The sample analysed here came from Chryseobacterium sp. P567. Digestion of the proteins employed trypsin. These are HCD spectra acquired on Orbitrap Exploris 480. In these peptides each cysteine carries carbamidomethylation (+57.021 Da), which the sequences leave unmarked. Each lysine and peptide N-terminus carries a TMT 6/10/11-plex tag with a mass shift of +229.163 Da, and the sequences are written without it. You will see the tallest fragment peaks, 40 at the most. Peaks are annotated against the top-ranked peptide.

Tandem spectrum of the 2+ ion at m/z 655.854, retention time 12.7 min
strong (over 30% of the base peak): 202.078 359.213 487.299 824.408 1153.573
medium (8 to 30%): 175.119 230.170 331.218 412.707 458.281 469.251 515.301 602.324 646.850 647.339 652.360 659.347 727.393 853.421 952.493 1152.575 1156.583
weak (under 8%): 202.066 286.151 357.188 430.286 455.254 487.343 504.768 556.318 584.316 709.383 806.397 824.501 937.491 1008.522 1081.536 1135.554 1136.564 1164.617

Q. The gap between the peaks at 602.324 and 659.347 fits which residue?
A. Gap of 57.023 observed, consistent with residue mass 57.021 for glycine (G).

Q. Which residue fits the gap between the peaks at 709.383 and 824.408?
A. Peak-to-peak difference 115.025; matches asparagine (N) with deamidation, residue mass 115.027.

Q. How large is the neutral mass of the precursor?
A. 1309.693 Da, found by subtracting 1.00728 from the m/z and multiplying the difference by 2.

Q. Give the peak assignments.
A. {"y1 +R": 175.119, "y4 +LAQ": 487.299, "y5 +N[+0.9840]": 602.324, "y6 +G": 659.347, "y8 +GH": 853.421, "y9 +V": 952.493, "b1 +E": 359.213, "b2 +V": 458.281, "b3 +G": 515.301, "b4 +H": 652.360, "b5 +G": 709.383, "b6 +N[+0.9840]": 824.408, "b6++": 412.707, "b7 +L": 937.491, "b7++": 469.251, "b8 +A": 1008.522, "b8++": 504.768, "y2-NH3": 286.151, "y3-NH3": 357.188, "b6-H2O": 806.397, "a1": 331.218, "a2": 430.286, "precursor-H2O++": 646.850, "precursor-NH3++": 647.339, "tag ion": 230.170}

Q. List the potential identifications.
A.
  EVGHGN[+0.9840]LAQR: 0.99

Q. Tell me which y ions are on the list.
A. y1, y4, y5, y6, y8 and y9.